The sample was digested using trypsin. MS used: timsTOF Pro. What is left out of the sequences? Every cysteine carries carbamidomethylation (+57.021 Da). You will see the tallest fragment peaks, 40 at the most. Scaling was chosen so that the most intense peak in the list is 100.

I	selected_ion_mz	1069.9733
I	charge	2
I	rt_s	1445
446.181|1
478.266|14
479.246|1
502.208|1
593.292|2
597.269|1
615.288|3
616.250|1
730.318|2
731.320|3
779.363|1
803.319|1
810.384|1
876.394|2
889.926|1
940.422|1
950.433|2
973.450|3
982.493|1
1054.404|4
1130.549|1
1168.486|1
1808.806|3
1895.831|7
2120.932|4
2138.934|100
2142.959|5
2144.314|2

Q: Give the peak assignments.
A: 478.266 is y4, 593.292 is y5 +D, 779.363 is y7 +AD, 1054.404 is y9 +CD, 876.394 is y16(2+), 1808.806 is y17 +G, 1895.831 is y18 +S, 502.208 is b6, 615.288 is b7 +L, 730.318 is b8 +D, 597.269 is b7-H2O, 2138.934 is prec

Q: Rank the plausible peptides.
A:
#1 GWSGGGLDELLCDADDPFSK 99%

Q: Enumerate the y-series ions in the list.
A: y4, y5, y7, y9, y16, y17 and y18.

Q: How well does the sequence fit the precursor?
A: theoretical_mz=1069.9704; error=+2.7 ppm.

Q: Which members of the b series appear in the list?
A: b6, b7 and b8.

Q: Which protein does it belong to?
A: Protein IVY1 (IVY1, Q04934), residues 294 to 313.